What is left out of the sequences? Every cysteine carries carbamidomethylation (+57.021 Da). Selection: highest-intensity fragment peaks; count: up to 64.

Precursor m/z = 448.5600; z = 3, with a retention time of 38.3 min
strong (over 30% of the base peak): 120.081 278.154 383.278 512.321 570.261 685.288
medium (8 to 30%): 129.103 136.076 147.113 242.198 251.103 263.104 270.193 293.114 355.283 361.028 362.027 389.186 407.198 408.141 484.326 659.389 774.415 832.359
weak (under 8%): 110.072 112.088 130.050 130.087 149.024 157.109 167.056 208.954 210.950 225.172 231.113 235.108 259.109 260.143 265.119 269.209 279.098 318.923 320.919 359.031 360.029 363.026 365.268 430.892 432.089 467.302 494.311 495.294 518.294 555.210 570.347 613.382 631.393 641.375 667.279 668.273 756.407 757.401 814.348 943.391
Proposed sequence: RILEFDYEMK
Match probability: 99%
Alternative assignments: n/a
Modifications: none; Calculated mass: 1342.6591 Da; Error: -0.7 ppm; Bonds covered: 8 of 9
Peaks accounted for:
* 112.088 = immonium R-NH3
* 120.081 = immonium F
* 129.103 = y1-H2O
* 130.087 = y1-NH3
* 136.076 = immonium Y
* 147.113 = y1
* 235.108 = int(FD-CO)
* 242.198 = a2
* 251.103 = int(DY-CO)
* 260.143 = y2-H2O
* 263.104 = int(FD)
* 265.119 = int(YE-CO)
* 270.193 = b2
* 278.154 = y2
* 279.098 = int(DY)
* 293.114 = int(YE)
* 355.283 = a3
* 365.268 = b3-H2O
* 383.278 = b3
* 389.186 = y3-H2O
* 407.198 = y3
* 408.141 = int(DYE)
* 484.326 = a4
* 494.311 = b4-H2O
* 495.294 = b4-NH3
* 512.321 = b4
* 555.210 = int(EFDY)
* 570.261 = y4
* 631.393 = a5
* 641.375 = b5-H2O
* 659.389 = b5
* 667.279 = y5-H2O
* 685.288 = y5
* 756.407 = b6-H2O
* 774.415 = b6
* 814.348 = y6-H2O
* 832.359 = y6
* 943.391 = y7-H2O

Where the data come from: Source organism: Homo sapiens. Note that fragmentation was by HCD.